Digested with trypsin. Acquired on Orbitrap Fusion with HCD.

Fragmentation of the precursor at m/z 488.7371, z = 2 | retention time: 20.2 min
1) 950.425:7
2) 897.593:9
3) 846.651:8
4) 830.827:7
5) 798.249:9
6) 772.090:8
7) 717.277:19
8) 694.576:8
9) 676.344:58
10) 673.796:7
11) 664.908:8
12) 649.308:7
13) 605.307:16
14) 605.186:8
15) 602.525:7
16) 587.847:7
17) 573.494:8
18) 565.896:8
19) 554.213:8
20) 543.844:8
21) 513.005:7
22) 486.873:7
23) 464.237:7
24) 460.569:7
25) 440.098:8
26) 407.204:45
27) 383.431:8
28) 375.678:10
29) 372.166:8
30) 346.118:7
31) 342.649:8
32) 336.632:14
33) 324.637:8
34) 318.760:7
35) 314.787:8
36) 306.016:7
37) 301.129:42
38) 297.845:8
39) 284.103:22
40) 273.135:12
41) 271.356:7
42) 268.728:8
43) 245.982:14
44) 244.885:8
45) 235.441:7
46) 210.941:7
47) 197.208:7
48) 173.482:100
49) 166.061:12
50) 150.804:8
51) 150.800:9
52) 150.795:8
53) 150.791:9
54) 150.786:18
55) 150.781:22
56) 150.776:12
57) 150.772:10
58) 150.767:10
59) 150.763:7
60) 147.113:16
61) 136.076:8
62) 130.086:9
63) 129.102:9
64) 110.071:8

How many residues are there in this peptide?
Peptide length = 8 residues.

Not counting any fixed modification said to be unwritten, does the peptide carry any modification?
Yes (carbamidomethylation on C4).

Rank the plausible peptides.
#1 YHAC[Carbamidomethyl]NALK | near certain

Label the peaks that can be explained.
110.071 imm H, 129.102 y1-H2O, 130.086 y1-NH3, 136.076 imm Y, 147.113 y1, 273.135 a2, 301.129 b2, 346.118 internal AC[Carbamidomethyl]N, 372.166 b3, 407.204 y7²⁺, 605.307 y5, 676.344 y6, 717.277 b6